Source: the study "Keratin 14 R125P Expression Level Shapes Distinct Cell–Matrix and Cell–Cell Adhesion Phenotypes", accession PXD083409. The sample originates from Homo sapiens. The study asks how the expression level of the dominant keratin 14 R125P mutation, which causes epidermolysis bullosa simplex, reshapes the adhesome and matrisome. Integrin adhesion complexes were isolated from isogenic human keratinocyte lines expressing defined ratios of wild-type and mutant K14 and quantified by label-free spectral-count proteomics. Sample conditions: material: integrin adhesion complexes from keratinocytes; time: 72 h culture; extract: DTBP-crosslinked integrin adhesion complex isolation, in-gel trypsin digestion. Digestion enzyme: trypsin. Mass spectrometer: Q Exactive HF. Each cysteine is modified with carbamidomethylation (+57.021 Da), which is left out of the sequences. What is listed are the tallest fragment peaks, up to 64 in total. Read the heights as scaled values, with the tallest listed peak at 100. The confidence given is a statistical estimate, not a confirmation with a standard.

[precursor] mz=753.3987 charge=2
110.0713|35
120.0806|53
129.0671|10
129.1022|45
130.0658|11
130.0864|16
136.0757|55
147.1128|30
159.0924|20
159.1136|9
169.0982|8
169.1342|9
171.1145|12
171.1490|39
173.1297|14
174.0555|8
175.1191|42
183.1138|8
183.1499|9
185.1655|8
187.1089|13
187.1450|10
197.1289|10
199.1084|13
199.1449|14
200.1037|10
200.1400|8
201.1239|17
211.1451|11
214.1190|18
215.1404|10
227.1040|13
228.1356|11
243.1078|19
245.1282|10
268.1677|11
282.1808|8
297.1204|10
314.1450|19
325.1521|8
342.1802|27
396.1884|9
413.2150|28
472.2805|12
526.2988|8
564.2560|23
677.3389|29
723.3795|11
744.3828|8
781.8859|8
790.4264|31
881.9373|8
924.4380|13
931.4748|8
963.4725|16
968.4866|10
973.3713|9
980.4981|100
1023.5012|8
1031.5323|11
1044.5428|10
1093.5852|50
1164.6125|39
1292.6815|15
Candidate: VNQAIW[Trp->Kynurenin]LLCTGAR
Posterior probability: 0.90
Other contenders: none
Elemental formula: C65H108N20O19S
Explained intensity: 44%
Cleavages seen: 8 of 12
From protein: Small ribosomal subunit protein uS7 (RPS5, P46782)
Residues: 147-159
Precursor neutral mass: 1504.783 Da
Residues the ladder does not order: V1-N2, C9-A12
Peak labels: 175.1191 [y1], 564.2560 [y5], 677.3389 [y6], 790.4264 [y7], 980.4981 [y8], 1093.5852 [y9], 1164.6125 [y10], 1292.6815 [y11], 214.1190 [b2], 342.1802 [b3], 413.2150 [b4], 526.2988 [b5], 963.4725 [y8-NH3], 325.1521 [b3-NH3], 396.1884 [b4-NH3], 129.0671 [internal GA], 200.1037 [internal QA], 243.1078 [internal NQ], 314.1450 [internal NQA], 159.0924 [imm. W]